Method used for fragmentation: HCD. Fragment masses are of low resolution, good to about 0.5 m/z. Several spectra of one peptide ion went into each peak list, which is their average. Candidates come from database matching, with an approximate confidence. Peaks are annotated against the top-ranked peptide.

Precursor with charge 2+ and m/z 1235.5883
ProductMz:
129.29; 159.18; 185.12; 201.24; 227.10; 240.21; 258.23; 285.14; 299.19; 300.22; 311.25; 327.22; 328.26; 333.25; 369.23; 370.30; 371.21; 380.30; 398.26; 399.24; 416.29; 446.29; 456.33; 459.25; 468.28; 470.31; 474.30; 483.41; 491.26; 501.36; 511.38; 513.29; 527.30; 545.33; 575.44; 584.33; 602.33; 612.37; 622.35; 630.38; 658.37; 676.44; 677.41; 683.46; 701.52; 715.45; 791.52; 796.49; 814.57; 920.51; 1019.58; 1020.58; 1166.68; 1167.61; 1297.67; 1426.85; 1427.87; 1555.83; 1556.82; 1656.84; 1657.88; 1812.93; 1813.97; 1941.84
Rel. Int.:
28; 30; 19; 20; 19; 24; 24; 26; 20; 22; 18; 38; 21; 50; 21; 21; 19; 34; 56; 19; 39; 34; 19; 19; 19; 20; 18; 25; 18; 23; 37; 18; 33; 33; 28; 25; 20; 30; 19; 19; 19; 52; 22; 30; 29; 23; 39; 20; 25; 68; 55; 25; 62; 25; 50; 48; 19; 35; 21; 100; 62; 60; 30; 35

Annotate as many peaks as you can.
333.25 y2; 446.29 y3; 575.44 y4; 676.44 y5; 791.52 y6; 920.51 y7; 1019.58 y8; 1166.68 y9; 1297.67 y10; 1426.85 y11; 1555.83 y12; 1656.84 y13; 1812.93 y15; 1941.84 y16; 185.12 b2; 416.29 b5; 658.37 b7; 715.45 b8; 814.57 b9; 311.25 b4-H2O; 398.26 b5-H2O; 511.38 b6-H2O; 796.49 b9-H2O; 501.36 a6; 630.38 a7; 159.18 W immonium; 399.24 b5-H2O iso1; 677.41 y5 iso1; 1020.58 y8 iso1; 1167.61 y9 iso1; 1427.87 y11 iso1; 1556.82 y12 iso1; 1657.88 y13 iso1; 1813.97 y15 iso1

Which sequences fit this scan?
IASGSIEGVTEEMFVEDTELWK
Match confidence: confident, 99%
Close rivals: n/a

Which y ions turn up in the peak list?
y2, y3, y4, y5, y6, y7, y8, y9, y10, y11, y12, y13, y15 and y16.

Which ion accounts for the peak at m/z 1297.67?
m/z 1297.67 = y10; the last 10 residues (MFVEDTELWK), charge 1+.

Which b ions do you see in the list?
b2, b5, b7, b8 and b9.